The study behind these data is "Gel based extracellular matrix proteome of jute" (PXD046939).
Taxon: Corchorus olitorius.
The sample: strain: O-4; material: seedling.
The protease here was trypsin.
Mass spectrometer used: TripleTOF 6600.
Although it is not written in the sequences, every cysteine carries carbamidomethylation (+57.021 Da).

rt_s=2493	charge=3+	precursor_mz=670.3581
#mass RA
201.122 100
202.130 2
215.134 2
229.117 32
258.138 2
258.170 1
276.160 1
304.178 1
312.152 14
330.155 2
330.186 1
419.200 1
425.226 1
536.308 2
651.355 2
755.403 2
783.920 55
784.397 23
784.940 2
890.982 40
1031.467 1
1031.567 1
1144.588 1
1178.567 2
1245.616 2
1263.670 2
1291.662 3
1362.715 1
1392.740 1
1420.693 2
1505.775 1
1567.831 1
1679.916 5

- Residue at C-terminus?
  That is lysine (K).

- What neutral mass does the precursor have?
  In daltons, 2008.052, from (m/z − 1.00728) × 3.

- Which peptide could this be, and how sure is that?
  1. DITLGFVDLLRDDFIEK 99%

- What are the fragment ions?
  201.122 is a(2); 229.117 is b(2); 258.138 is y(2)-H2O; 276.160 is y(2); 312.152 is b(3)-H2O; 419.200 is int(GFVD); 425.226 is b(4)-H2O; 536.308 is y(4); 651.355 is y(5); 755.403 is y(12)^2; 783.920 is y(13)^2; 890.982 is y(15)^2; 1245.616 is y(10)-H2O; 1263.670 is y(10); 1362.715 is y(11); 1679.916 is y(14)

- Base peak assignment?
  The ion a(2) accounts for m/z 201.122: the first 2 residues (DI), charge 1+, minus CO.

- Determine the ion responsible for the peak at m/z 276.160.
  m/z 276.160 is assigned as y(2), that is, the last 2 residues (EK), charge 1+.

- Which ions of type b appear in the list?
  b2.

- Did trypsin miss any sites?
  Missed after R11; count 1.